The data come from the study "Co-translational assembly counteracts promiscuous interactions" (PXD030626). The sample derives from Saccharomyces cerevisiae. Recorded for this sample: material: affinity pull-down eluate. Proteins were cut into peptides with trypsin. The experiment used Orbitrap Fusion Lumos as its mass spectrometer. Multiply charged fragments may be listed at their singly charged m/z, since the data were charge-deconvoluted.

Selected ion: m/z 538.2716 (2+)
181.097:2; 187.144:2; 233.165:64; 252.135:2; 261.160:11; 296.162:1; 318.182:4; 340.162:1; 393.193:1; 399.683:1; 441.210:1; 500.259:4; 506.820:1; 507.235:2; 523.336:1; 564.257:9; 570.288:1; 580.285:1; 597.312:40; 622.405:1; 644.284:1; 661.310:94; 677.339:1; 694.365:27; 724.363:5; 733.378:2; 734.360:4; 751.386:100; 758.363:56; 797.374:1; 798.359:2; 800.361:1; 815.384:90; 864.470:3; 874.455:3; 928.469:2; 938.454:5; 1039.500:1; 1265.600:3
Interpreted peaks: [(233.165, "a2+"), (252.135, "internal GPP"), (261.160, "b2+"), (318.182, "b3+"), (340.162, "internal PGNA"), (393.193, "y3+"), (399.683, "y8-NH3++"), (500.259, "y5-CH4SO+"), (507.235, "y4+"), (564.257, "y5+"), (597.312, "y6-CH4SO+"), (644.284, "y6-NH3+"), (661.310, "y6+"), (694.365, "y7-CH4SO+"), (751.386, "y8-CH4SO+"), (758.363, "y7+"), (798.359, "y8-NH3+"), (815.384, "y8+"), (864.470, "y9-CH4SO+"), (928.469, "y9+")]
Plausible peptides:
1. FIGPPGNAM[Oxidation]R (firm)
Chemical formula: C47H74N14O13S
Calculated mass: 1074.5280 Da
Error: +0.6 ppm
Bonds covered: 7 of 9
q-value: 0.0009
Observed mass: 1074.529 Da
Order not fixed by the main ion series: A8-R10